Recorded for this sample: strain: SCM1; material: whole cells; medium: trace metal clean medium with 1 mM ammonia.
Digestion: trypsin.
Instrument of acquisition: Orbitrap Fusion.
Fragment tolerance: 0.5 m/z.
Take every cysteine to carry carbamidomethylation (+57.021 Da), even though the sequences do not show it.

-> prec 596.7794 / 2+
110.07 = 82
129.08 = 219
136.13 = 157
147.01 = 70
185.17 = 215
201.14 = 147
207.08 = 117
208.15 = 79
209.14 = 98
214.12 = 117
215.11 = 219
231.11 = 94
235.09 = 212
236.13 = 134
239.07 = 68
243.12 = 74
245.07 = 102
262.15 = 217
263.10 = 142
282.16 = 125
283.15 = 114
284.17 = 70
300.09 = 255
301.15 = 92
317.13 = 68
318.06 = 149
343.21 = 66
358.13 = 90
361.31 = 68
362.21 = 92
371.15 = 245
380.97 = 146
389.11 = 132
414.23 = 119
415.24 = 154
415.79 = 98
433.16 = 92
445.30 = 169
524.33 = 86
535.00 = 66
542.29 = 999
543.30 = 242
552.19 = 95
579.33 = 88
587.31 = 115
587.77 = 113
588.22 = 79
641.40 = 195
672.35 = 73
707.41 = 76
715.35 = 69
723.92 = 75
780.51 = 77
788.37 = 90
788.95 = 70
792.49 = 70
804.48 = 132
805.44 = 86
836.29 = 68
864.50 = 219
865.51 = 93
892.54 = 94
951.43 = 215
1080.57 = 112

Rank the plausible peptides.
DDSAYVPPNSK (99%)

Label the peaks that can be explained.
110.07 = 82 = ?
129.08 = 219 = y1-H2O
136.13 = 157 = imm Y
147.01 = 70 = y1
185.17 = 215 = ?
201.14 = 147 = ?
207.08 = 117 = ?
208.15 = 79 = ?
209.14 = 98 = ?
214.12 = 117 = ?
215.11 = 219 = ?
231.11 = 94 = b2
235.09 = 212 = ?
236.13 = 134 = ?
239.07 = 68 = ?
243.12 = 74 = ?
245.07 = 102 = ?
262.15 = 217 = ?
263.10 = 142 = ?
282.16 = 125 = ?
283.15 = 114 = ?
284.17 = 70 = ?
300.09 = 255 = b3-H2O
301.15 = 92 = ?
317.13 = 68 = ?
318.06 = 149 = b3
343.21 = 66 = ?
358.13 = 90 = ?
361.31 = 68 = ?
362.21 = 92 = ?
371.15 = 245 = b4-H2O
380.97 = 146 = ?
389.11 = 132 = b4
414.23 = 119 = ?
415.24 = 154 = ?
415.79 = 98 = ?
433.16 = 92 = ?
445.30 = 169 = y4
524.33 = 86 = y5-H2O
535.00 = 66 = ?
542.29 = 999 = y5
543.30 = 242 = y5 isotope
552.19 = 95 = b5
579.33 = 88 = ?
587.31 = 115 = ?
587.77 = 113 = parent-H2O++
588.22 = 79 = ?
641.40 = 195 = y6
672.35 = 73 = ?
707.41 = 76 = ?
715.35 = 69 = ?
723.92 = 75 = ?
780.51 = 77 = ?
788.37 = 90 = ?
788.95 = 70 = ?
792.49 = 70 = ?
804.48 = 132 = y7
805.44 = 86 = y7 isotope
836.29 = 68 = ?
864.50 = 219 = ?
865.51 = 93 = ?
892.54 = 94 = ?
951.43 = 215 = ?
1080.57 = 112 = ?